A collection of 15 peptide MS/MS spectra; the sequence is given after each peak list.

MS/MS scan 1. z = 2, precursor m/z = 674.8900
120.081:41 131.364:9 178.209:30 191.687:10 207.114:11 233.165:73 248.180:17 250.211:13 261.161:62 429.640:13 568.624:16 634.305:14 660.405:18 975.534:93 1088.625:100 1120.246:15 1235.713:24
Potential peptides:
* IFLSDLLALSEK (0.90)
What each peak is:
m/z 1088.625: y10
m/z 975.534: y9
m/z 233.165: a2
m/z 261.161: b2
m/z 120.081: immonium F
m/z 1235.713: y11
m/z 660.405: y6

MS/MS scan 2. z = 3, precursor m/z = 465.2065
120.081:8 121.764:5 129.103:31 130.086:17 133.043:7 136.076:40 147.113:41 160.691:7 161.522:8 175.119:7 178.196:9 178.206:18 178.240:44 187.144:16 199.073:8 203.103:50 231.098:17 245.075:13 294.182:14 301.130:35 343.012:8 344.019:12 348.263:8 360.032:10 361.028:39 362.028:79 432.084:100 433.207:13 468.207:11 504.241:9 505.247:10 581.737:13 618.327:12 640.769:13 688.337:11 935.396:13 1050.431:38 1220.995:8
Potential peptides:
* ITEDSC[Carbamidomethyl]EHQFK (0.99)
What each peak is:
m/z 147.113: y1
m/z 1050.431: y8
m/z 129.103: y1-H2O
m/z 130.086: y1-NH3
m/z 187.144: a2
m/z 294.182: y2
m/z 640.769: y10++
m/z 935.396: y7
m/z 468.207: y7++
m/z 688.337: y5
m/z 120.081: immonium F
m/z 133.043: immonium C(cam)

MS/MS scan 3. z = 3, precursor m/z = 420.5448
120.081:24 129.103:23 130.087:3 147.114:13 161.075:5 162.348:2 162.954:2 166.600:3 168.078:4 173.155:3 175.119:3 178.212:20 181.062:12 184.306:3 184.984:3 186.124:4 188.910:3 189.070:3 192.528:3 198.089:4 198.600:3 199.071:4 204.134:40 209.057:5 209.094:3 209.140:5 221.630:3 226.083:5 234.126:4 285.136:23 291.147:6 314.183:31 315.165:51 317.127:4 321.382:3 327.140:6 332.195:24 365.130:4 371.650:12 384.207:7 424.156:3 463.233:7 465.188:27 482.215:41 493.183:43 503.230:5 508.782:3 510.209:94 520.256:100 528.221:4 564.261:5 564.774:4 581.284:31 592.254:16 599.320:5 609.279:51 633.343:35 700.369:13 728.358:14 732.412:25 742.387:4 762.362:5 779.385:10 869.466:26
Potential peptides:
* ENFHVLGMQGK (0.99)
What each peak is:
m/z 520.256: y5
m/z 510.209: b4-H2O
m/z 315.165: y3-NH3
m/z 609.279: b5-H2O
m/z 204.134: y2
m/z 633.343: y6
m/z 314.183: y3-H2O
m/z 869.466: y8
m/z 732.412: y7
m/z 120.081: immonium F
m/z 332.195: y3
m/z 129.103: y1-H2O
m/z 285.136: int. FH
m/z 147.114: y1
m/z 779.385: b7-H2O
m/z 463.233: y4
m/z 503.230: y5-NH3
m/z 161.075: int. GM-CO
m/z 226.083: b2-H2O
m/z 186.124: y2-H2O
m/z 317.127: int. GMQ
m/z 528.221: b4
m/z 189.070: int. GM
m/z 130.087: y1-NH3
m/z 166.600: y3++

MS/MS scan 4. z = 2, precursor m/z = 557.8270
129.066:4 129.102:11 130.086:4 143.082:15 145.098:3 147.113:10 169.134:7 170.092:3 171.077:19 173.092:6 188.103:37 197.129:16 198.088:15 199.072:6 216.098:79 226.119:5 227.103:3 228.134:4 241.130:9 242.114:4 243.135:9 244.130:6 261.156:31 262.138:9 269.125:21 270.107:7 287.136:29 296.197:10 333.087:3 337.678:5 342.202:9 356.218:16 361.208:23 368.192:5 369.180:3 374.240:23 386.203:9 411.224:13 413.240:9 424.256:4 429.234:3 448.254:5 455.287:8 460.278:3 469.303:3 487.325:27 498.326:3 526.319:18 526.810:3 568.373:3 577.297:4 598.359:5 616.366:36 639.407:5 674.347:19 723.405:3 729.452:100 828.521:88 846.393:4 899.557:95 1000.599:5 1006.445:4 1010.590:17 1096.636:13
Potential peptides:
* NTAVLELLNK (0.99)
What each peak is:
m/z 729.452: y6
m/z 899.557: y8
m/z 828.521: y7
m/z 216.098: b2
m/z 188.103: a2
m/z 616.366: y5
m/z 261.156: y2
m/z 287.136: b3
m/z 487.325: y4
m/z 374.240: y3
m/z 269.125: b3-H2O
m/z 356.218: int. LEL
m/z 198.088: b2-H2O
m/z 129.102: y1-H2O
m/z 147.113: y1
m/z 342.202: int. VLE
m/z 413.240: int. AVLE
m/z 243.135: int. LE
m/z 386.203: b4
m/z 455.287: int. VLEL
m/z 270.107: b3-NH3
m/z 244.130: y2-NH3
m/z 199.072: b2-NH3
m/z 173.092: int. TA
m/z 1000.599: y9
m/z 368.192: b4-H2O
m/z 598.359: y5-H2O
m/z 228.134: int. LN
m/z 130.086: y1-NH3
m/z 369.180: b4-NH3
m/z 145.098: int. TA-CO
m/z 723.405: b7-H2O
m/z 469.303: int. LELL

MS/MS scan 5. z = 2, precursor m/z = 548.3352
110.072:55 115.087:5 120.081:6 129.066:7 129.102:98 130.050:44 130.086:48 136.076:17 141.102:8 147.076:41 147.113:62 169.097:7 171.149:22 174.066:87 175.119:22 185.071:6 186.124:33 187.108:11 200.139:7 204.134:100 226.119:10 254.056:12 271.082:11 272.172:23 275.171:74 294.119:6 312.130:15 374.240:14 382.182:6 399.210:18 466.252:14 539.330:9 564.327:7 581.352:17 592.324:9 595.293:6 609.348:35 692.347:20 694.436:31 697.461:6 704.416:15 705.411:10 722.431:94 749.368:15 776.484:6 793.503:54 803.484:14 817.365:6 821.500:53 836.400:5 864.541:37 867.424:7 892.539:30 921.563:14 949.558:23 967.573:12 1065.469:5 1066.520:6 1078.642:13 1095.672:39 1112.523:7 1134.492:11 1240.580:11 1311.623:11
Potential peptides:
* QNRPILVAGK (0.99)
What each peak is:
m/z 204.134: y2
m/z 129.102: y1-H2O
m/z 722.431: b6
m/z 275.171: y3
m/z 147.113: y1
m/z 793.503: a7
m/z 821.500: b7
m/z 130.086: y1-NH3
m/z 864.541: a8
m/z 609.348: b5
m/z 186.124: y2-H2O
m/z 694.436: a6
m/z 892.539: b8
m/z 949.558: b9
m/z 399.210: b3
m/z 581.352: a5
m/z 704.416: b6-H2O
m/z 803.484: b7-H2O
m/z 374.240: y4
m/z 921.563: a9
m/z 187.108: y2-NH3
m/z 705.411: b6-NH3
m/z 592.324: b5-NH3
m/z 539.330: p-H2O++
m/z 129.066: int. AG
m/z 697.461: y7
m/z 382.182: b3-NH3

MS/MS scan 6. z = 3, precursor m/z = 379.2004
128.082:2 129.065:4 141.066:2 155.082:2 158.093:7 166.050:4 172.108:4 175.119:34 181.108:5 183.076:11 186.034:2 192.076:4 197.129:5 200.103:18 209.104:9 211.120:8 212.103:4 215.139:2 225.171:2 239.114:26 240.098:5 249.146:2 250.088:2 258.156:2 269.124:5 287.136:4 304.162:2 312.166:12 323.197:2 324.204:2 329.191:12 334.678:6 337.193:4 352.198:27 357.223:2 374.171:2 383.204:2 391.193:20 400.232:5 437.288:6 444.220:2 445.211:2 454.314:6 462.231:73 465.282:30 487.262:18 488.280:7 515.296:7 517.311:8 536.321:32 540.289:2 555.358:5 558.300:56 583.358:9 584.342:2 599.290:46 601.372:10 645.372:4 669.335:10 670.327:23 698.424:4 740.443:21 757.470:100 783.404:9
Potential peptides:
* [Gln->pyro-Glu]-QQLLAHASER (0.99)
What each peak is:
m/z 462.231: y4
m/z 599.290: y5
m/z 175.119: y1
m/z 670.327: y6
m/z 391.193: y3
m/z 783.404: y7
m/z 158.093: y1-NH3
m/z 240.098: b2
m/z 287.136: y2-NH3
m/z 212.103: a2
m/z 374.171: y3-NH3
m/z 383.204: y7-H2O++
m/z 444.220: y4-H2O
m/z 304.162: y2

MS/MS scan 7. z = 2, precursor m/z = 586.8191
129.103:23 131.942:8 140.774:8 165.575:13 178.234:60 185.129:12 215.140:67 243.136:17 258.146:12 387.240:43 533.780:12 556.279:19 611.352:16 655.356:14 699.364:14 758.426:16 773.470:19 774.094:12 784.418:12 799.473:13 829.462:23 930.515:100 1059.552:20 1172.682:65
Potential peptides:
* LETAFHVVEK (0.99)
What each peak is:
m/z 930.515: y8
m/z 215.140: a2
m/z 129.103: y1-H2O
m/z 829.462: y7
m/z 1059.552: y9
m/z 243.136: b2
m/z 758.426: y6
m/z 611.352: y5
m/z 258.146: y2-H2O

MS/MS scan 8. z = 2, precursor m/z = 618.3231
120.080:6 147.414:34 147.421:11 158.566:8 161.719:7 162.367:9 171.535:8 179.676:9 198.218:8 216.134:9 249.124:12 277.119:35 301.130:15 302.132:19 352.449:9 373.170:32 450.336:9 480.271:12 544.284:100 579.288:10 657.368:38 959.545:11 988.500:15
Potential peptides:
* FESSKLPSGQR (0.90)
What each peak is:
m/z 544.284: y5
m/z 657.368: y6
m/z 277.119: b2
m/z 480.271: y9++
m/z 249.124: a2
m/z 959.545: y9
m/z 579.288: b5
m/z 216.134: int. SK
m/z 120.080: immonium F

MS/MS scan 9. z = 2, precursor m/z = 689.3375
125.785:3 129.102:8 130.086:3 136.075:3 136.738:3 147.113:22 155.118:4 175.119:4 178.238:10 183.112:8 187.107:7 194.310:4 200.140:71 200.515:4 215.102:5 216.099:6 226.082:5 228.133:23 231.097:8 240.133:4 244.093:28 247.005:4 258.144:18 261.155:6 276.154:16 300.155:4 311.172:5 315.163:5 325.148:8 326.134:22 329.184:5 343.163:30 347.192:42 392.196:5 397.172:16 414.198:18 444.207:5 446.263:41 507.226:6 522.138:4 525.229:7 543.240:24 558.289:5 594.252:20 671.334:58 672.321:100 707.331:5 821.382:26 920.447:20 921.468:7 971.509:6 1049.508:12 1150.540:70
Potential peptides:
* NITEVNISDMNK (0.99)
What each peak is:
m/z 200.140: a2
m/z 1150.540: y10
m/z 671.334: b6
m/z 343.163: int. EVN
m/z 821.382: y7
m/z 228.133: b2
m/z 147.113: y1
m/z 920.447: y8
m/z 594.252: y5
m/z 231.097: int. TE
m/z 129.102: y1-H2O
m/z 325.148: int. EVN-H2O
m/z 507.226: y4
m/z 261.155: y2
m/z 329.184: b3
m/z 707.331: y6
m/z 444.207: int. TEVN
m/z 392.196: y3
m/z 311.172: b3-H2O
m/z 130.086: y1-NH3

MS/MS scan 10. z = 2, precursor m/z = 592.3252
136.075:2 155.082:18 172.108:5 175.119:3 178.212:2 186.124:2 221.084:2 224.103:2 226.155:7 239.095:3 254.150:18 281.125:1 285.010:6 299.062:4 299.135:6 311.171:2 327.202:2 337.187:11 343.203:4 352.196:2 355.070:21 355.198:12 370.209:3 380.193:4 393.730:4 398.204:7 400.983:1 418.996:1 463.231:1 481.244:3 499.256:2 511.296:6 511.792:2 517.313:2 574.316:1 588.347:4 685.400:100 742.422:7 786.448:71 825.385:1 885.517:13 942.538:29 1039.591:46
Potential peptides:
* GSPGVTPASAALR (0.99)
What each peak is:
m/z 685.400: y7
m/z 786.448: y8
m/z 1039.591: y11
m/z 942.538: y10
m/z 254.150: int. PGV
m/z 155.082: int. PG
m/z 885.517: y9
m/z 355.198: int. PGVT
m/z 398.204: b5
m/z 299.135: b4
m/z 511.296: y11-H2O++
m/z 343.203: y7++
m/z 380.193: b5-H2O
m/z 393.730: y8++
m/z 588.347: y6
m/z 175.119: y1
m/z 370.209: a5
m/z 481.244: b6-H2O
m/z 517.313: y5
m/z 224.103: b3-H2O
m/z 499.256: b6
m/z 281.125: b4-H2O

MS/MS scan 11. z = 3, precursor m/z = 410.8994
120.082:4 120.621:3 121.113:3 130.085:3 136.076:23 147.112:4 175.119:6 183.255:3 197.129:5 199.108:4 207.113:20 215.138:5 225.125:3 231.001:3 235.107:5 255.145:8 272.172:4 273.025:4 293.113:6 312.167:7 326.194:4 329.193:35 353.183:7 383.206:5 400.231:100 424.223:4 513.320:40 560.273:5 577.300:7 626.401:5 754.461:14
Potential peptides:
* AYELGALLAGPR (0.99)
What each peak is:
m/z 400.231: y4
m/z 513.320: y5
m/z 329.193: y3
m/z 136.076: immonium Y
m/z 207.113: a2
m/z 754.461: y8
m/z 255.145: y2-NH3
m/z 312.167: y3-NH3
m/z 293.113: int. YE
m/z 175.119: y1
m/z 383.206: y4-NH3
m/z 626.401: y6
m/z 235.107: b2
m/z 272.172: y2

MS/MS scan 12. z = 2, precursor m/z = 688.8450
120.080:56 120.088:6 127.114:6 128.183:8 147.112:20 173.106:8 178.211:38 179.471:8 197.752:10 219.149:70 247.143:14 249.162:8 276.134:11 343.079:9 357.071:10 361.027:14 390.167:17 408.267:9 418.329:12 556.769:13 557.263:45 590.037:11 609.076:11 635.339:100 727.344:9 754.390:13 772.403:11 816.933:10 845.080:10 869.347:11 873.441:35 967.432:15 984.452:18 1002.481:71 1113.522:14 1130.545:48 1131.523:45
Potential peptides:
* VFQETHPEYVK (0.99)
What each peak is:
m/z 635.339: y5
m/z 1002.481: y8
m/z 219.149: a2
m/z 120.080: immonium F
m/z 1130.545: y9
m/z 1131.523: b9
m/z 873.441: y7
m/z 147.112: y1
m/z 390.167: int. PEY
m/z 247.143: b2
m/z 556.769: y9-H2O++
m/z 754.390: y6-H2O
m/z 772.403: y6
m/z 276.134: int. FQ

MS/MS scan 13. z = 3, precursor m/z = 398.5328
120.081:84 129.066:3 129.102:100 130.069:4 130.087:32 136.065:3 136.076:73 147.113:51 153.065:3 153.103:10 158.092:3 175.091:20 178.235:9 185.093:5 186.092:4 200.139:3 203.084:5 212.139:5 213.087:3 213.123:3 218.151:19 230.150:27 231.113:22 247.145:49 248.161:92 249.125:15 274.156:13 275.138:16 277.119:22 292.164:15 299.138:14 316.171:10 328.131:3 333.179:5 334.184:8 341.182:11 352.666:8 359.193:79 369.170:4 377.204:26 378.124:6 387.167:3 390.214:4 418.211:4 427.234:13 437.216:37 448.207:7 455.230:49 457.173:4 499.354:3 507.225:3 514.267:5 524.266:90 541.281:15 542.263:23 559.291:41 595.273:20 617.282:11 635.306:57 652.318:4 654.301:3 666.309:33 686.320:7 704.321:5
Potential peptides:
* KYYSQFETK (0.99)
What each peak is:
m/z 129.102: y1-H2O
m/z 248.161: y2
m/z 524.266: y4
m/z 120.081: immonium F
m/z 359.193: y3-H2O
m/z 136.076: immonium Y
m/z 635.306: y5-NH3
m/z 147.113: y1
m/z 455.230: b3
m/z 437.216: b3-H2O
m/z 130.087: y1-NH3
m/z 230.150: y2-H2O
m/z 377.204: y3
m/z 542.263: b4
m/z 277.119: int. FE
m/z 275.138: b2-NH3
m/z 249.125: int. FE-CO
m/z 292.164: b2
m/z 274.156: b2-H2O
m/z 427.234: a3
m/z 514.267: a4

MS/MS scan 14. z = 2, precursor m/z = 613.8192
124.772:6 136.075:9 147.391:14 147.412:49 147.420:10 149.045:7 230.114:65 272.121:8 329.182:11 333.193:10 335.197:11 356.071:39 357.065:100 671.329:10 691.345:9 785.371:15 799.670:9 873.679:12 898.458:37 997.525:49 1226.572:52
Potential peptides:
* TQVLNVC[Carbamidomethyl]QHK (0.90)
What each peak is:
m/z 230.114: b2
m/z 997.525: y8
m/z 898.458: y7
m/z 785.371: y6
m/z 329.182: b3
m/z 671.329: y5

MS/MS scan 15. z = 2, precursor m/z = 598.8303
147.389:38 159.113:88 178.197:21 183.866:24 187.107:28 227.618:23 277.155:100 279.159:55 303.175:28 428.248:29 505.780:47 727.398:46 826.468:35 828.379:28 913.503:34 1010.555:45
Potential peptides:
* SVPSVAEVPSPK (0.90)
What each peak is:
m/z 159.113: a2
m/z 505.780: y10++
m/z 727.398: y7
m/z 1010.555: y10
m/z 826.468: y8
m/z 913.503: y9
m/z 428.248: y4
m/z 187.107: b2

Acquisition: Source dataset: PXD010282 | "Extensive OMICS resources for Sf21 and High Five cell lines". Organisms in this study: Spodoptera frugiperda and Trichoplusia ni. For digestion, trypsin was used. The peak lists were processed by MaxQuant, which moves fragments of known charge to their 1+ m/z.